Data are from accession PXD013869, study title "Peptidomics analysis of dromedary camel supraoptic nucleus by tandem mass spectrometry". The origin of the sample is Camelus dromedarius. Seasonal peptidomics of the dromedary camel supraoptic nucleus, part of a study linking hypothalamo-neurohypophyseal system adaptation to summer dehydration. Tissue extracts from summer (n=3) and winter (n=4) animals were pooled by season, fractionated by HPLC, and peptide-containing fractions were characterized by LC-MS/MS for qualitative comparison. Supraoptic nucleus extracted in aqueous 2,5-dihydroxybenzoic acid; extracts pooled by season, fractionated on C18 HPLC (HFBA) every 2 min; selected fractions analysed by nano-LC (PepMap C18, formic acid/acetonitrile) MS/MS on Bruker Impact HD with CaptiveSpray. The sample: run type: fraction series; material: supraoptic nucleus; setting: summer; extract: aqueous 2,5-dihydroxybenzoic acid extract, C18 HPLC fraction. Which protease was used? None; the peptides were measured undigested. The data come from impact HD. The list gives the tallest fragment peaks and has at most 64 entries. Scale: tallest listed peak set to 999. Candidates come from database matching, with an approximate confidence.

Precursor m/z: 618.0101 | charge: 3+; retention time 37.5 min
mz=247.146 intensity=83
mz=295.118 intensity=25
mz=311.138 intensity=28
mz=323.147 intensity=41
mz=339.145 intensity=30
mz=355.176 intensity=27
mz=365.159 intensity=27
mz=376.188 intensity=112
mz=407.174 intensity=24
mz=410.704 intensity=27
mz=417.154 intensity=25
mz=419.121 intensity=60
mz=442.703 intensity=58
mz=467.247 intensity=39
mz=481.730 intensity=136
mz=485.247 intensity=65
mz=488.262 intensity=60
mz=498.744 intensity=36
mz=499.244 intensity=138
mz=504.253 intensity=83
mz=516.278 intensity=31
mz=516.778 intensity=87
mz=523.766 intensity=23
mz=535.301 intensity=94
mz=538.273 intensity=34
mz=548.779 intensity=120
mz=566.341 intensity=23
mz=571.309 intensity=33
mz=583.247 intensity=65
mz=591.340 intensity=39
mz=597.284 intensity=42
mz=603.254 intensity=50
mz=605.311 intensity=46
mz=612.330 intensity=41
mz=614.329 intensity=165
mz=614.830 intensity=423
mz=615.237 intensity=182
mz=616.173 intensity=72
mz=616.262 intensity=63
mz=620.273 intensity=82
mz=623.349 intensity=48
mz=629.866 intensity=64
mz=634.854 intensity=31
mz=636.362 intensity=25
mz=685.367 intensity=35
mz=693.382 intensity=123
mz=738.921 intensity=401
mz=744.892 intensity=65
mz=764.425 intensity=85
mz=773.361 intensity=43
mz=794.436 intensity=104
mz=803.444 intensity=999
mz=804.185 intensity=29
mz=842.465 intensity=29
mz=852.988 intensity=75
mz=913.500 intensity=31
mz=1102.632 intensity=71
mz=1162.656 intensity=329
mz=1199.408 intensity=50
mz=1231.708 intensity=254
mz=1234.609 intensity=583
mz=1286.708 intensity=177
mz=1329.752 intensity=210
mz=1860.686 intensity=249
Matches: {"FVEFARPQIAGTKSTTV": 0.99}
Modifications: none | Formula: C84H134N22O25 | Matched intensity: 36% | Bond coverage: 10 of 16 | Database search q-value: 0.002 | Protein match: DCN1-like protein (Cadr_000000471, A0A5N4EIV9) | Precursor neutral mass: 1851.008 Da | Stretches of unproven order: P7-Q8, T12-V17
Assigned peaks: 247.146 is b2, 376.188 is b3, 488.262 is b8^2, 571.309 is b10-H2O^2, 612.330 is p-NH3^3, 629.866 is y12^2, 636.362 is y6, 693.382 is y7, 738.921 is y14^2, 764.425 is y8, 794.436 is y15-H2O^2, 803.444 is y15^2, 852.988 is y16^2, 1102.632 is y11, 1329.752 is y13